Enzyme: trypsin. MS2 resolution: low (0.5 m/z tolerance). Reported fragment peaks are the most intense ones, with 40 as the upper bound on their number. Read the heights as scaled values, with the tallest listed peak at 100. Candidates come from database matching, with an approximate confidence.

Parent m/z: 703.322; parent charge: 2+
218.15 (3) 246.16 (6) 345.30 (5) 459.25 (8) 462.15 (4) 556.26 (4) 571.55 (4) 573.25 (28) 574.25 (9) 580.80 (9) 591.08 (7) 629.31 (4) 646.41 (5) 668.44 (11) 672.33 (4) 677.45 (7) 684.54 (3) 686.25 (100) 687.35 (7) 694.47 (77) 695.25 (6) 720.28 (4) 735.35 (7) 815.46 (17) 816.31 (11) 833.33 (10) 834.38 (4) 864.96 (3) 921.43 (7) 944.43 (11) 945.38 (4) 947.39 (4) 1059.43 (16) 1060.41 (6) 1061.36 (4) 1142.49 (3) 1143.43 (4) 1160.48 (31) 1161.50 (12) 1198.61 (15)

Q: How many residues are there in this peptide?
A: 12 residues in total.

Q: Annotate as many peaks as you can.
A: 345.30: y3 | 459.25: y4 | 573.25: y5 | 686.25: y6 | 815.46: y7 | 944.43: y8 | 1059.43: y9 | 1160.48: y10 | 580.80: y10^2 | 646.41: y11^2 | 246.16: b2 | 462.15: b4 | 591.08: b5 | 720.28: b6 | 833.33: b7 | 947.39: b8 | 1061.36: b9 | 556.26: y5-NH3 | 1142.49: y10-H2O | 1143.43: y10-NH3 | 218.15: a2 | 694.47: p-H2O^2 | 574.25: y5 13C | 687.35: y6 13C | 834.38: b7 13C | 945.38: y8 13C | 1060.41: y9 13C | 1161.50: y10 13C

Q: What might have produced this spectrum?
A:
  NMTDEEINNGLR (0.99)

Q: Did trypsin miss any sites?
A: Count: 0.

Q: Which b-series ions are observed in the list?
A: b2, b4, b5, b6, b7, b8 and b9.

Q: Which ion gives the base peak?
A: The ion y6 accounts for m/z 686.25: the last 6 residues (INNGLR), charge 1+.